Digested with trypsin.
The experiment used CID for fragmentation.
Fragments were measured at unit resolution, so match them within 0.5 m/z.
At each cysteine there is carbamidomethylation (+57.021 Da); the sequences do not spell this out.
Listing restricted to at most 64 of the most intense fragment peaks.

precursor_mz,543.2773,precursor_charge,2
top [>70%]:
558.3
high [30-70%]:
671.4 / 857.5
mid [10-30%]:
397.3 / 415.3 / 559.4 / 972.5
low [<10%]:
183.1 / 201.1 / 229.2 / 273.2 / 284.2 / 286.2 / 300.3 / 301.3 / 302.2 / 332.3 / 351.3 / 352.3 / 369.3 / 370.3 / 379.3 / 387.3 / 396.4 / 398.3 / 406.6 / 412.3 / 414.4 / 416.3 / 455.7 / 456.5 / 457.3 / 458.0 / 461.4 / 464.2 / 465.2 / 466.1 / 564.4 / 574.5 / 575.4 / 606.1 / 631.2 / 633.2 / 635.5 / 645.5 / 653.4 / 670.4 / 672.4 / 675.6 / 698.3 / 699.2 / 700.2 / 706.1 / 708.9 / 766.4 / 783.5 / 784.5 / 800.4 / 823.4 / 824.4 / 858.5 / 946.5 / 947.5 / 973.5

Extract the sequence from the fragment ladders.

Precursor at m/z 543.2773 and 2+, hence neutral mass 1084.540 Da.

The y series is read from the C-terminus and starts from water plus a proton (19.018):
y 332.3: +313.3 = residues left unassigned
y 461.4: +129.1 = E
y 558.3: +96.9 = P
y 671.4: +113.1 = L/I
y 800.4: +129.0 = E
y 857.5: +57.1 = G
y 972.5: +115.0 = D
The last y ion falls 113.0 short of MH+, which corresponds to L/I

Here is the b series, read from the N-terminus and starting from a proton (1.007):
b2 229.2: +228.2 = a gap (could be D + L/I, or E + V, or M + P, or N + N, in either order)
b3 286.2: +57.0 = G
b4 415.3: +129.1 = E

Combined: LDGELPE<313.3>. These steps give only the mass of each gap. L is written for L/I.

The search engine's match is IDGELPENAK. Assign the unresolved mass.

313.3: NAK, 313.175 by calculation
Total: 1084.540 Da calculated, 1084.540 Da from the precursor.

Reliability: 0.99
Fragment assignments: 229.2 (b2); 286.2 (b3); 332.3 (y3); 387.3 (a4); 397.3 (b4-H2O); 398.3 (b4-H2O 13C); 415.3 (b4); 416.3 (b4 13C); 461.4 (y4); 558.3 (y5); 559.4 (y5 13C); 653.4 (y6-H2O); 671.4 (y6); 672.4 (y6 13C); 783.5 (y7-NH3); 784.5 (y7-NH3 13C); 800.4 (y7); 857.5 (y8); 858.5 (y8 13C); 972.5 (y9); 973.5 (y9 13C)